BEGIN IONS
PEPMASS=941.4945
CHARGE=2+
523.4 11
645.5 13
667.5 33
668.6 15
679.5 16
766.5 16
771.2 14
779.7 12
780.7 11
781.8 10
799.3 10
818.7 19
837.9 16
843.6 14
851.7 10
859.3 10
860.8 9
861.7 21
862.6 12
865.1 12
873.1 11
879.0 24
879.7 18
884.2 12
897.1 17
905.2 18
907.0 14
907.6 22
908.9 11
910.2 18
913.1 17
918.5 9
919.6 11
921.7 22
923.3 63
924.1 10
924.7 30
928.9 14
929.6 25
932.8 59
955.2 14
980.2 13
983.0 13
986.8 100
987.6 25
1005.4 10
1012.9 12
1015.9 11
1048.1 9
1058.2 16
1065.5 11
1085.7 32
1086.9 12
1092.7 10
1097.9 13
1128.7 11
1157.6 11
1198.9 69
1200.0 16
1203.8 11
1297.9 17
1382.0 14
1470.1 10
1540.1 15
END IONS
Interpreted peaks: y4 (523.4) | y6 +GV (679.5) | y8 +SY (929.6) | y9 +G (986.8) | y10 +V (1085.7) | y11 +L (1198.9) | y12 +V (1297.9) | y15 +AGN (1540.1) | b12 (1203.8) | b7-NH3 (667.5) | b8-H2O (779.7) | b9-NH3 (879.7) | p-H2O^2 (932.8) | b7-NH3 iso1 (668.6) | y9 iso1 (987.6) | y10 iso1 (1086.9) | y11 iso1 (1200.0)
Proposed peptides:
#1 QTIAGNVLVGSYGVFSNR (0.90)
Calculated mass: 1880.9745 Da; Intensity explained: 41%; Bond coverage: 8 of 17; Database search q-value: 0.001; From protein: Eukaryotic translation initiation factor 6 (EIF6, D8T0Y2); Residues: 140-157; Organism: Selaginella moellendorffii; Neutral mass: 1880.974 Da

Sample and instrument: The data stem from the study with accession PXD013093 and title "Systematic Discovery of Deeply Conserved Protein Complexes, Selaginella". Species sampled: Selaginella moellendorffii. Sample details: run type: fraction series; material: green tissue; extract: native protein extract, size exclusion chromatography; fraction: SEC fraction 40. Proteolysis was carried out with trypsin. Instrument: Orbitrap Fusion Lumos. Fragment m/z values are accurate only to about 0.5.